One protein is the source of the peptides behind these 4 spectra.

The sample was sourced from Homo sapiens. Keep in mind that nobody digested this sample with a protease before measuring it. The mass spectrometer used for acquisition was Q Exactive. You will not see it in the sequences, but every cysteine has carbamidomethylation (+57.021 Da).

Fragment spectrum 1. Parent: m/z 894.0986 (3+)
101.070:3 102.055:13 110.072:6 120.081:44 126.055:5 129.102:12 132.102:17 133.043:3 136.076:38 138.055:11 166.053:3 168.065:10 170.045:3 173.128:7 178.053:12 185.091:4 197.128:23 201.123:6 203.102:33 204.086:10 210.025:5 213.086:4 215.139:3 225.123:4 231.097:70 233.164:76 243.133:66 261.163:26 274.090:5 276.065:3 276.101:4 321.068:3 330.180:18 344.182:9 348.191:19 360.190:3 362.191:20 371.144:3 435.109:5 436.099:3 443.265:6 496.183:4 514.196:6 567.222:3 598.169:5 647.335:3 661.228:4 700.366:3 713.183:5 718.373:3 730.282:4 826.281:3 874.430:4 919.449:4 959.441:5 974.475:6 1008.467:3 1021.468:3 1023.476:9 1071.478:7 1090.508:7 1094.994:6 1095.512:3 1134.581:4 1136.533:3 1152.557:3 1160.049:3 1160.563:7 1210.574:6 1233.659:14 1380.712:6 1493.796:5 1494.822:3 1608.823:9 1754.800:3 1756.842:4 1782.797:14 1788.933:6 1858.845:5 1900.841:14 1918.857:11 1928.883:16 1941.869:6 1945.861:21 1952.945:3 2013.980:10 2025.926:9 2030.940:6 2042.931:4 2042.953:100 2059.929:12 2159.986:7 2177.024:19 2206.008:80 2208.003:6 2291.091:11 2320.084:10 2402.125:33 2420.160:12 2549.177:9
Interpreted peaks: y1 at 132.102, y3 at 362.191, b2 at 261.163, b3 at 348.191, b6 at 647.335, b7 at 718.373, b10 at 1134.581, b11 at 1233.659, b12 at 1380.712, b13 at 1493.796, b14 at 1608.823, b16 at 1928.883, b17 at 2042.953, b18 at 2206.008, b19++ at 1160.049, b20 at 2420.160, b20++ at 1210.574, b21 at 2549.177, y2-H2O at 243.133, y3-H2O at 344.182, y15-NH3 at 1945.861, y16-H2O++ at 1008.467, b3-H2O at 330.180, b4-H2O at 443.265, b7-H2O at 700.366, b17-NH3 at 2025.926, b18-NH3++ at 1094.994, b20-H2O at 2402.125, a2 at 233.164, internal IS-CO at 173.128, internal IT-H2O at 197.128, internal IS at 201.123, internal TE-CO at 203.102, internal TE-H2O at 213.086, internal IT at 215.139, internal TE at 231.097, internal DC at 276.065, internal CC at 321.068, internal CCN at 435.109, internal CCNY at 598.169, Imm-E at 102.055, Imm-F at 120.081, Imm-C(cam) at 133.043, Imm-Y at 136.076
Match: FISLGEACKKVFLDCCNYITEL
Confidence: confident

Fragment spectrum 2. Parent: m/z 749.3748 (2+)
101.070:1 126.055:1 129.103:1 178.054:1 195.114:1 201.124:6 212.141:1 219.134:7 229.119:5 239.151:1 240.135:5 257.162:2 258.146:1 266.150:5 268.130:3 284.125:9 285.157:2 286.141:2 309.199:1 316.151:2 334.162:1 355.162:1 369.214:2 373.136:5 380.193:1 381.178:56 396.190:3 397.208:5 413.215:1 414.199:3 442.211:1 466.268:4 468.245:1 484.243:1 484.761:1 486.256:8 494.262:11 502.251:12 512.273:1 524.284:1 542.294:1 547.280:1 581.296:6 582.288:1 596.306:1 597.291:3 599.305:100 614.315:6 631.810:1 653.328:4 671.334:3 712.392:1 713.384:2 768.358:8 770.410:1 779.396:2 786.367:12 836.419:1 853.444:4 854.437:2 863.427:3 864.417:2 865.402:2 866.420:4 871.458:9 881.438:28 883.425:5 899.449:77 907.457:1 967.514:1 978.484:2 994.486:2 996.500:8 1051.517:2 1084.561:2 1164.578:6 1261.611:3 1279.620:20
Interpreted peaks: y2 at 219.134, y3 at 334.162, y5 at 502.251, y6 at 599.305, y7 at 712.392, y10 at 1084.561, b3 at 286.141, b4 at 414.199, b5 at 542.294, b6 at 671.334, b7 at 786.367, b8 at 899.449, b9 at 996.500, b10++ at 547.280, b12 at 1279.620, y2-H2O at 201.124, y3-H2O at 316.151, y5-H2O at 484.243, y6-H2O at 581.296, b3-H2O at 268.130, b4-H2O at 396.190, b5-H2O at 524.284, b6-H2O at 653.328, b7-H2O at 768.358, b8-H2O at 881.438, b9-H2O at 978.484, b12-H2O at 1261.611, a3 at 258.146, a8 at 871.458, internal PP at 195.114, internal DI at 229.119, internal QK at 257.162, internal PPA at 266.150, internal PAD at 284.125, internal GVQ at 285.157, internal PPAD at 381.178, internal PADL at 397.208, internal KEDI at 486.256, internal PPADL at 494.262, Imm-Q at 101.070
Match: EGVQKEDIPPADLS
Confidence: confident

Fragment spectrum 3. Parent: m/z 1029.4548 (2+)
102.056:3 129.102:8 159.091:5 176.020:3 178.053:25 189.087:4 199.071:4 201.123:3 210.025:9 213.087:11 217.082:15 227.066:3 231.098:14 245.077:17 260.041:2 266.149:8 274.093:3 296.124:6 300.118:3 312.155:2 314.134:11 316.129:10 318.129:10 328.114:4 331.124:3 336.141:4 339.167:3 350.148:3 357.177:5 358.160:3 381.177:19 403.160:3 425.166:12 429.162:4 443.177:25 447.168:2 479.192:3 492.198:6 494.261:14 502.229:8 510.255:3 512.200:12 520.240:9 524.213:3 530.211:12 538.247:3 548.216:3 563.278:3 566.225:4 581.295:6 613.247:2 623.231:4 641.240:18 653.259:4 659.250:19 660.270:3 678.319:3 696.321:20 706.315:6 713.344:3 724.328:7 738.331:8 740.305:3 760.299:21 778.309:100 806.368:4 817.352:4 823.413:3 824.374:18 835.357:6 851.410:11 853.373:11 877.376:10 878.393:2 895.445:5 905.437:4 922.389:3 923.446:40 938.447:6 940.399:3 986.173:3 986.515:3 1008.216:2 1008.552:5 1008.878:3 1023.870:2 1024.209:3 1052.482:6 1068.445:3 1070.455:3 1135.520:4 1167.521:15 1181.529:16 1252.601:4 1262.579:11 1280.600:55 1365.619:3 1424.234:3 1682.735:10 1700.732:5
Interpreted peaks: y3 at 336.141, y5 at 566.225, y7 at 778.309, y8 at 877.376, y16 at 1700.732, b2 at 245.077, b3 at 358.160, b7 at 738.331, b8 at 851.410, b9 at 938.447, b11 at 1181.529, b12 at 1280.600, y2-H2O at 231.098, y3-H2O at 318.129, y4-H2O at 447.168, y5-H2O at 548.216, y7-H2O at 760.299, y16-H2O at 1682.735, b2-H2O at 227.066, b12-H2O at 1262.579, a1 at 102.056, a2 at 217.082, a8 at 823.413, a12 at 1252.601, internal PPA at 266.149, internal PDT-H2O at 296.124, internal VPD at 312.155, internal PDT at 314.134, internal SDQ at 331.124, internal PPAD at 381.177, internal PDTE at 443.177, internal PPADL at 494.261, internal PDTES at 530.211, internal PPADLS at 581.295, internal PDTESE at 659.250
Match: EDIPPADLSDQVPDTESET
Confidence: confident

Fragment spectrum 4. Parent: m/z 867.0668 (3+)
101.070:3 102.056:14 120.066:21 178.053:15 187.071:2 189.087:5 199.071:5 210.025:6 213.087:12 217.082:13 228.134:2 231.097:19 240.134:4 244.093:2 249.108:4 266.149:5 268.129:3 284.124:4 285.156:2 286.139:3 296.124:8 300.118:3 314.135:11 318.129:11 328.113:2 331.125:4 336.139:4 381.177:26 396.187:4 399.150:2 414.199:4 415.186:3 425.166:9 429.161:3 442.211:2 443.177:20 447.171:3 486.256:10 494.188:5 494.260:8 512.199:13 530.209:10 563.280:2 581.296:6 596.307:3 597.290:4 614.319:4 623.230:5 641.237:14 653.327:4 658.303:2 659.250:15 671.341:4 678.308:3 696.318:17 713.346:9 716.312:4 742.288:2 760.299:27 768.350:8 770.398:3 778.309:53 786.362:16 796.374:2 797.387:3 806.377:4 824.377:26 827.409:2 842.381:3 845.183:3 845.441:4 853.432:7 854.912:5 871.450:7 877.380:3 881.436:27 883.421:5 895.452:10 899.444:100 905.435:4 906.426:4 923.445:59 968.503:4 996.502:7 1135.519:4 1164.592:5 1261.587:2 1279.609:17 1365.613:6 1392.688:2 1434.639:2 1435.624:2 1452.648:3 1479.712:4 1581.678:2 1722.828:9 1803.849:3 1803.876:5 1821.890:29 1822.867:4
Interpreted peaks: y1 at 120.066, y2 at 249.108, y3 at 336.139, y7 at 778.309, y8 at 877.380, y13 at 1435.624, b2 at 187.071, b3 at 286.139, b4 at 414.199, b6 at 671.341, b7 at 786.362, b8 at 899.444, b9 at 996.502, b11 at 1164.592, b12 at 1279.609, b13 at 1392.688, b14 at 1479.712, b16 at 1722.828, b17 at 1821.890, y2-H2O at 231.097, y3-H2O at 318.129, y4-H2O at 447.171, y7-H2O at 760.299, b3-H2O at 268.129, b4-H2O at 396.187, b6-H2O at 653.327, b7-H2O at 768.350, b8-H2O at 881.436, b12-H2O at 1261.587, b17-H2O at 1803.876, a1 at 102.056, a8 at 871.450, a9 at 968.503, internal DT-CO at 189.087, internal DT-H2O at 199.071, internal PD at 213.087, internal DT at 217.082, internal VQ at 228.134, internal DQ at 244.093, internal PPA at 266.149, internal PAD at 284.124, internal GVQ at 285.156, internal PDT-H2O at 296.124, internal PDT at 314.135, internal SDQ at 331.125, internal PPAD at 381.177, internal PDTE at 443.177, internal KEDI at 486.256, internal PPADL at 494.260, internal PDTES at 530.209, internal PPADLS at 581.296, internal PDTESE at 659.250, Imm-Q at 101.070
Match: EGVQKEDIPPADLSDQVPDTESET
Confidence: confident

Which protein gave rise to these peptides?
Complement C3 (C3, P01024).